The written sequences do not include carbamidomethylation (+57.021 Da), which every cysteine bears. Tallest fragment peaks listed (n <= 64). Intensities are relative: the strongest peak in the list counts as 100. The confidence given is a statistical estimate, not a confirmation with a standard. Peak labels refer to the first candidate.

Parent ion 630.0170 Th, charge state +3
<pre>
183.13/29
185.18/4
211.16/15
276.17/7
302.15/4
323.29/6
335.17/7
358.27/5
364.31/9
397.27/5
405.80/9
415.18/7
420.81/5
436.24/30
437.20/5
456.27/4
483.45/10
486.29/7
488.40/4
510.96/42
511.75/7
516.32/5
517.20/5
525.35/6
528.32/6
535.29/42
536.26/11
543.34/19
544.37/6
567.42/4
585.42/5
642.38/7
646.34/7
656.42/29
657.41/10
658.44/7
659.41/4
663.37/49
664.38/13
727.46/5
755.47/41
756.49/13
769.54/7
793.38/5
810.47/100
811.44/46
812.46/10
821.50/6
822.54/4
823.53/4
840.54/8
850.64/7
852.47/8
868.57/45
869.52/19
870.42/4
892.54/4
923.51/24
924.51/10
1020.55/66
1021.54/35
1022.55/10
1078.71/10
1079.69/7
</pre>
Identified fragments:
335.17 → y2
436.24 → y3
535.29 → y4
663.37 → y5
810.47 → y6
405.80 → y6^2
923.51 → y7
1020.55 → y8
510.96 → y8^2
456.27 → b4
585.42 → b5
642.38 → b6
755.47 → b7
868.57 → b8
483.45 → b9^2
1078.71 → b10
646.34 → y5-NH3
793.38 → y6-NH3
323.29 → b3-H2O
850.64 → b8-H2O
185.18 → a2
437.20 → y3 iso1
536.26 → y4 iso1
664.38 → y5 iso1
756.49 → b7 iso1
811.44 → y6 iso1
869.52 → b8 iso1
924.51 → y7 iso1
1021.54 → y8 iso1
1079.69 → b10 iso1
Ranked matches:
- VLKDEGLLPIFQVTCR - 0.99
Precursor mass error: +0.2 ppm
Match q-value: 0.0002
Order not shown by the fragments: V1-D4, C15-R16

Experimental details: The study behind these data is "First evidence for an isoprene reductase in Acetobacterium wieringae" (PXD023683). An anaerobic enrichment culture dominated by Acetobacterium wieringae (with a minor Comamonas sp.) was grown on H2/bicarbonate with or without isoprene to find proteins involved in isoprene reduction to methylbutene. Label-free comparative metaproteomics of replicate cultures from both conditions was combined with metagenome-assembled genomes. Experimental condition: organism: enrichment culture (Acetobacterium wieringae and Comamonas sp.); material: cells; medium: H2/bicarbonate minimal medium; treatment: isoprene; time: 10 days. Protein digestion was performed with trypsin. How were the spectra acquired? On Orbitrap Fusion Lumos, using HCD. The fragment scans are low resolution (about ±0.5 m/z).